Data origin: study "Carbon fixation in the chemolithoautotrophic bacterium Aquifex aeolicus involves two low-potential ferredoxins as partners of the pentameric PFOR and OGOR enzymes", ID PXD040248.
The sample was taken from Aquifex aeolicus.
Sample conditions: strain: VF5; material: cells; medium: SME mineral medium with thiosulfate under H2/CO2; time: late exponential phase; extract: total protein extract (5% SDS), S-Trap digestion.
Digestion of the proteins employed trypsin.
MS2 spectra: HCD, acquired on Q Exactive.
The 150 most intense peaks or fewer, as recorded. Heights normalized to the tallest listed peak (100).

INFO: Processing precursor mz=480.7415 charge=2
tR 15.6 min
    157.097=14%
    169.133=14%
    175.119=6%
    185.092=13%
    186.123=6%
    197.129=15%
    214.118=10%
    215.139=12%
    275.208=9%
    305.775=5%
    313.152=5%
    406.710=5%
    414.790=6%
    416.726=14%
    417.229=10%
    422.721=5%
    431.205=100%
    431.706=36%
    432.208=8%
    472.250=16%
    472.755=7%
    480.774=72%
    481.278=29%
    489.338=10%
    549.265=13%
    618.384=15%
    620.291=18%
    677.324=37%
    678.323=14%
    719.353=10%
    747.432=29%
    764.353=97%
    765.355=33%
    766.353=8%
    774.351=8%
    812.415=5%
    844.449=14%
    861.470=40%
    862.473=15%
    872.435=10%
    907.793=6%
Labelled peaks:
- y1 +R, 175.12
- y5, 549.27
- y6 +A, 620.29
- y7 +G, 677.32
- y8 +S, 764.35
- y9++ +P, 431.21
- b2 +VP, 197.13
- a2, 169.13
- int. PS-CO, 157.10
- int. PS, 185.09
- int. PSGA, 313.15
- y9++ M+1, 431.71
- y9++ M+2, 432.21
- y7 M+1, 678.32
- y8 M+1, 765.36
- y8 M+2, 766.35
Likeliest peptide: VPSGASTGER - confident
Modifications: none
Chemical formula: C38H65N13O16
Precursor error: +1.3 ppm
Bond coverage: 6 of 9
Peptide ends: one end was not made by the enzyme